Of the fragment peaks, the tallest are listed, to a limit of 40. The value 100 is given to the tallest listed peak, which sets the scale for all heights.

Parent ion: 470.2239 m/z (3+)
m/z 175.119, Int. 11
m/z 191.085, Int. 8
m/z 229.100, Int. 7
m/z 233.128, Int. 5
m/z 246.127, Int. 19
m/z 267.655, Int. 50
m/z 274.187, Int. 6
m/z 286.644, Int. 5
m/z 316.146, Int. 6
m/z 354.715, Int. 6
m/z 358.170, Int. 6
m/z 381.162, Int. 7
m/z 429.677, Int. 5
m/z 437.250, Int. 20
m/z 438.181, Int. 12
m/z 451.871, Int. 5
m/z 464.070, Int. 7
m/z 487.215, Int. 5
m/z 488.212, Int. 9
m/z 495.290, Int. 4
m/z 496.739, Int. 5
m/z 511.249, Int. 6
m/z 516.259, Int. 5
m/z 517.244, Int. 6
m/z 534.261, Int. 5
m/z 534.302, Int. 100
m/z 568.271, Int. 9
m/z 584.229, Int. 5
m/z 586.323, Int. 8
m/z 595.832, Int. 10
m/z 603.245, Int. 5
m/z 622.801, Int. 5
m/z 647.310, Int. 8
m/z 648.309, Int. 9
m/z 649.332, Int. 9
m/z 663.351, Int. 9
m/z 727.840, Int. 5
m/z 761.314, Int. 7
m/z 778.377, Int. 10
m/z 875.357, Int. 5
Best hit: C(cam)LK(gg)DEDPYVR
How sure: very high, 99%
Runners-up: none
Chemical formula: C59H93N17O21S | Calculated monoisotopic mass: 1407.6453 Da | Mass error: +3.3 ppm | Precursor neutral mass: 1407.650 Da | Residues the ladder does not order: C1-L2
Fragment annotation:
y1: 175.119
a2: 246.127
y4++: 267.655
y2: 274.187
b4++: 316.146
int(K(gg)D): 358.170
y3: 437.250
b6++: 438.181
int(K(gg)DE): 487.215
b3: 516.259
y4: 534.302
y8++: 568.271
y5: 649.332
y6: 778.377
b6: 875.357

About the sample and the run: Origin (species): Homo sapiens. The study develops proteome birthdating, which barcodes proteins by their time of synthesis with NeuCode isotopic lysine labels, to measure turnover and the age distribution of ubiquitinated proteins in human cells. These two runs are vehicle (DMSO) treated replicates. Recorded for this sample: treatment: vehicle (DMSO). Protease for the digest: trypsin. Peptides were fragmented with HCD and the spectra were recorded on Orbitrap Fusion Lumos.